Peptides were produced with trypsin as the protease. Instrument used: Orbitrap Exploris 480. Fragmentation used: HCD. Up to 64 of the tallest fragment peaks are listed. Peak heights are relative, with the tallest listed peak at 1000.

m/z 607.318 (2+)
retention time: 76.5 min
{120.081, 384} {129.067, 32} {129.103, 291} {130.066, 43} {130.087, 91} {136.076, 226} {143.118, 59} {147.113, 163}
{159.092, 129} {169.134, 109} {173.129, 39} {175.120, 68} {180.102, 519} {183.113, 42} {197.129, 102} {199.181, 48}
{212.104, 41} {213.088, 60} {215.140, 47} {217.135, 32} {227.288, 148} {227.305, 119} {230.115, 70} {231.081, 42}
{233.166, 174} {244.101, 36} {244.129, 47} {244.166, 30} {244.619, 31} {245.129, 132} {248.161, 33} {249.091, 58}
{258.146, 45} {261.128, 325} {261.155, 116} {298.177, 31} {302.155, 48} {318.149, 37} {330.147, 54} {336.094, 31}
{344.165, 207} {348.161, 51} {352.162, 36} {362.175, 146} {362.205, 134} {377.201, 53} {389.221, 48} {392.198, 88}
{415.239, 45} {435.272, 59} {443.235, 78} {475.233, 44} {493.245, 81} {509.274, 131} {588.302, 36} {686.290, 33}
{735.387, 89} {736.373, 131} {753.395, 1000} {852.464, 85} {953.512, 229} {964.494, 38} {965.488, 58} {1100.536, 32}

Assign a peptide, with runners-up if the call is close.
1. IM(ox)TVPFFTNK [99%]

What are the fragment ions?
753.395 -> y6, 120.081 -> imm(F), 261.128 -> b2, 129.103 -> y1-H2O, 953.512 -> y8, 344.165 -> b3-H2O, 147.113 -> y1, 362.175 -> b3, 362.205 -> y3, 245.129 -> int(PF), 736.373 -> y6-NH3, 509.274 -> y4, 261.155 -> y2, 197.129 -> b2-CH4SO, 130.087 -> y1-NH3, 735.387 -> y6-H2O, 392.198 -> int(PFF), 852.464 -> y7, 493.245 -> int(PFFT), 443.235 -> b4-H2O, 249.091 -> int(M(ox)T), 330.147 -> int(M(ox)TV-H2O), 377.201 -> y6++, 348.161 -> int(M(ox)TV), 244.129 -> y2-NH3, 231.081 -> int(M(ox)T-H2O), 217.135 -> int(PF-CO), 298.177 -> b3-CH4SO

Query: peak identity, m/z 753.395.
The ion y6 accounts for m/z 753.395: the last 6 residues (PFFTNK), charge 1+.

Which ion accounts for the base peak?
m/z 753.395, ion y6, the last 6 residues (PFFTNK), charge 1+.